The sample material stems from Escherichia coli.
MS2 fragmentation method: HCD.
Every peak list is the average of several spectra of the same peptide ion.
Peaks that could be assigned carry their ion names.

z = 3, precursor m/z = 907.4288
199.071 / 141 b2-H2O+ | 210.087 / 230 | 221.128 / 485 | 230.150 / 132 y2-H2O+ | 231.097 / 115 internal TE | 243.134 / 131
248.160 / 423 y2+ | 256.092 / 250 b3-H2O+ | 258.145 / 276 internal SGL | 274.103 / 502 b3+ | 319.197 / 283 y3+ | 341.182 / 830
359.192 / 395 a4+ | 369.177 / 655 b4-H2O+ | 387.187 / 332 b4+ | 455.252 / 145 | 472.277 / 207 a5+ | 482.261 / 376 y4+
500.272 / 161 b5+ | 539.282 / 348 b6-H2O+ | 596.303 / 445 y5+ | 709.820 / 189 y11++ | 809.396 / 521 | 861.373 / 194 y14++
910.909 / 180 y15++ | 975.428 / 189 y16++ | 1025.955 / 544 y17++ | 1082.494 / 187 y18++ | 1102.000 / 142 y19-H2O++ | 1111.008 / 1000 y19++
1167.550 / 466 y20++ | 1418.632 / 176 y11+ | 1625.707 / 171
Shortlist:
1. ESGLLGLTEVTSDC[Carbamidomethyl]RYVEDNYATK, 0.99
Modifications: carbamidomethylation on C14
Chemical formula: C115H182N30O44S
Matched intensity: 77%
Bonds covered: 13 of 23
Taxon: Escherichia coli
Order not shown by the fragments: E1-G3, T11-D13, C14-D19, T23-K24